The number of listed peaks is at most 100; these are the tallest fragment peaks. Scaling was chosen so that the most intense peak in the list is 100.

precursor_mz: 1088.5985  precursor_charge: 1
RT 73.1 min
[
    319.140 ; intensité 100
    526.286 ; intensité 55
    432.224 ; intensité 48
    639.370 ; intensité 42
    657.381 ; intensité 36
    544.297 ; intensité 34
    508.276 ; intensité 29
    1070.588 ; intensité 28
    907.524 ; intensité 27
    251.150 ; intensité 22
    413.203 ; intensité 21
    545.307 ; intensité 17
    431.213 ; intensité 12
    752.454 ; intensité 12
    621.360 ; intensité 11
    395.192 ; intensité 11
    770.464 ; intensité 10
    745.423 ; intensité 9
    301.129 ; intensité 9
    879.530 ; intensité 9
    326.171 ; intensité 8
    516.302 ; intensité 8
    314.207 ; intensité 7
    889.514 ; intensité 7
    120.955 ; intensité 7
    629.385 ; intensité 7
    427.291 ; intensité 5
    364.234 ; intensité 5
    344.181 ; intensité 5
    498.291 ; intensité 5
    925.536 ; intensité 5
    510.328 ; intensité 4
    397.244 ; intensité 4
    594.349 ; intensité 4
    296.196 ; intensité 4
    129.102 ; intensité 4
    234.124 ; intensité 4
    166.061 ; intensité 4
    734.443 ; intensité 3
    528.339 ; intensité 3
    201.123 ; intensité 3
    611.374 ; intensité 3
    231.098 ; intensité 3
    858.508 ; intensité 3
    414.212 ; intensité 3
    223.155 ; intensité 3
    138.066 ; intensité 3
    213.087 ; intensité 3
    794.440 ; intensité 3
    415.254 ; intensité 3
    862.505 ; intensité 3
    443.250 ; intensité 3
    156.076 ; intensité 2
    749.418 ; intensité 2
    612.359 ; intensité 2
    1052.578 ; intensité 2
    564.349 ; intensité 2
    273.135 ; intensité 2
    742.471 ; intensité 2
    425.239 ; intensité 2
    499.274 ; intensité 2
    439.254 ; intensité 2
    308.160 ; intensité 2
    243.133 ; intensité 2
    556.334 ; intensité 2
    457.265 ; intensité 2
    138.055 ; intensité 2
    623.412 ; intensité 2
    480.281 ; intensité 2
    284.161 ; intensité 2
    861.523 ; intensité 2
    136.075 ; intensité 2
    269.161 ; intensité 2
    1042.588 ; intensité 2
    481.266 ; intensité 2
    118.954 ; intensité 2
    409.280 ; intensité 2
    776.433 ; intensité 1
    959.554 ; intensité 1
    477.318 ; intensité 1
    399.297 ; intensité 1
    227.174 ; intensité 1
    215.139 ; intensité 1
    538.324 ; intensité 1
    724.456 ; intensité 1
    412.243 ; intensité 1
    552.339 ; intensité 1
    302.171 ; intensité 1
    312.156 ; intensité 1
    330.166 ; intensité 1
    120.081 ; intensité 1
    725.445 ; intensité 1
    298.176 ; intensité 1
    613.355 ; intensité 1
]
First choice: ETISLIIHY, probability 0.99
Mods: none; Formula: C51H81N11O15; Precursor error: -0.1 ppm; Intensity explained: 76%; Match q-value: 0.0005; Organism: Homo sapiens; Neutral mass: 1087.591 Da; Residues the ladder does not order: none
Fragment annotation:
ion	m/z
Y immonium	136.075
internal-IS	201.123
internal-TI	215.139
internal-IH-CO	223.155
internal-LI	227.174
b2	231.098
internal-IH	251.150
internal-TIS-H2O	284.161
internal-ISL-H2O	296.196
y2-H2O	301.129
internal-TIS	302.171
internal-ISL	314.207
y2	319.140
b3	344.181
internal-IIH	364.234
b4-H2O	413.203
y3-H2O	414.212
internal-TISL	415.254
internal-ISLI	427.291
b4	431.213
y3	432.224
internal-LIIH	477.318
a5	516.302
b5-H2O	526.286
b5	544.297
y4	545.307
a6	629.385
b6-H2O	639.370
b6	657.381
a7	742.471
y6	745.423
b7-H2O	752.454
b7	770.464
y7	858.508
a8	879.530
b8-H2O	889.514
b8	907.524
y8	959.554
p-H2O	1070.588

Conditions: The sample was obtained from Homo sapiens. Experimental condition: strain: LP-1; material: cell line MHC class I immunopeptides; extract: 35% acetonitrile C18 elution. The analysis was done without digesting the sample with a protease. MS/MS on Q Exactive, fragmentation by HCD.